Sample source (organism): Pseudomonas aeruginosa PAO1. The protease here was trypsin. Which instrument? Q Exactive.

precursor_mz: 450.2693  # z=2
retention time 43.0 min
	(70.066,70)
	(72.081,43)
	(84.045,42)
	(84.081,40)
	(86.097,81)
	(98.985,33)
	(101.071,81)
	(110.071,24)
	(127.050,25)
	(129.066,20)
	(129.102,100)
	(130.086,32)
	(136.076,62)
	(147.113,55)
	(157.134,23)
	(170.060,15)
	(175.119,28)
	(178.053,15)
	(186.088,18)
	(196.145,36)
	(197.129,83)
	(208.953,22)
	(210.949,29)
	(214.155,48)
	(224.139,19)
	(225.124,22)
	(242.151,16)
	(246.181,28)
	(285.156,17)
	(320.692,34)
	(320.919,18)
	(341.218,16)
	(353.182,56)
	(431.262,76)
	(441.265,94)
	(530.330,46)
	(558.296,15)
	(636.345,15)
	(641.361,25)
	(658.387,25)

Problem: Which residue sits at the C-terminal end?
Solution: K = lysine.

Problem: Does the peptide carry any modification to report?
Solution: None.

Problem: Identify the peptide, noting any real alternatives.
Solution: QIQVGQVK (prob. 0.99)

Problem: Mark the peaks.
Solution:
- y1 +K, 147.113
- y2 +V, 246.181
- y4 +GQ, 431.262
- y5 +V, 530.330
- y6 +Q, 658.387
- b2 +QI, 242.151
- y1-H2O, 129.102
- y1-NH3, 130.086
- y6-NH3, 641.361
- b2-H2O, 224.139
- b2-NH3, 225.124
- b3-NH3, 353.182
- b6-H2O, 636.345
- a1, 101.071
- a2, 214.155
- p-H2O++, 441.265
- internal GQ, 186.088
- internal QVG, 285.156
- internal IQV, 341.218
- imm(V), 72.081
- imm(Q-NH3), 84.045
- imm(K-NH3), 84.081
- imm(L/I), 86.097

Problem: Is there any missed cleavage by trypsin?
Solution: No site was missed.

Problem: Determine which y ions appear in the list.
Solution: y1, y2, y4, y5 and y6.

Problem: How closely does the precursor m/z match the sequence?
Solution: That is an error of +0.5 ppm, since the calculated m/z is 450.2691.